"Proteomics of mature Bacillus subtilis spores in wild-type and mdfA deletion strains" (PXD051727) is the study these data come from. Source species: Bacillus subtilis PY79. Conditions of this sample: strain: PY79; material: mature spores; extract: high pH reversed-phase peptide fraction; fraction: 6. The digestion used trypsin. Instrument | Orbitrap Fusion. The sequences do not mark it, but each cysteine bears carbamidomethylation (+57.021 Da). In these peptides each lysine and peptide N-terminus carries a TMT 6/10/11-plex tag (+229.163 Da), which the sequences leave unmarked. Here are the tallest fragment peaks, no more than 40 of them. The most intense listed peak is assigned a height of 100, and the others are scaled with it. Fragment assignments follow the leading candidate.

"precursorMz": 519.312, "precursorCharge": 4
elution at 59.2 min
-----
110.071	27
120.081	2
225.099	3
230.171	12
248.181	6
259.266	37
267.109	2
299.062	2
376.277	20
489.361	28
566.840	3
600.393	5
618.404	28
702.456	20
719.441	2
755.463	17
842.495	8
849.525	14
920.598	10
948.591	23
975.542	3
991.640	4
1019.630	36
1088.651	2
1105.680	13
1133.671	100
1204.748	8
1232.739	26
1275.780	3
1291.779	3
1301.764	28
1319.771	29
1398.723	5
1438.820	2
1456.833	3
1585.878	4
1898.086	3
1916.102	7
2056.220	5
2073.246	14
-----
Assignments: 376.277 y1 +K, 489.361 y2 +L, 618.404 y3 +E, 755.463 y4 +H, 842.495 y5 +S, 702.456 b2 +KD, 849.525 b3 +F, 948.591 b4 +V, 1019.630 b5 +A, 1133.671 b6 +N, 1232.739 b7 +V, 1319.771 b8 +S, 1456.833 b9 +H, 1585.878 b10 +E, 600.393 y3-H2O, 1301.764 b8-H2O, 1438.820 b9-H2O, 920.598 a4, 991.640 a5, 1105.680 a6, 1204.748 a7, 1291.779 a8, 225.099 int SH, 267.109 int HE, 110.071 imm. H, 120.081 imm. F, 230.171 tag ion
Plausible peptides:
* KDFVANVSHELK (confidence 99%)
Chemical formula: C86[13C]12H159N20[15N]3O25 | Explained intensity: 84% | Source protein: Alkaline phosphatase synthesis sensor protein PhoR (phoR, P23545) | Position in protein: 352-363 | Organism: Bacillus subtilis | Precursor neutral mass: 2073.219 Da | Residues the ladder does not order: K1-D2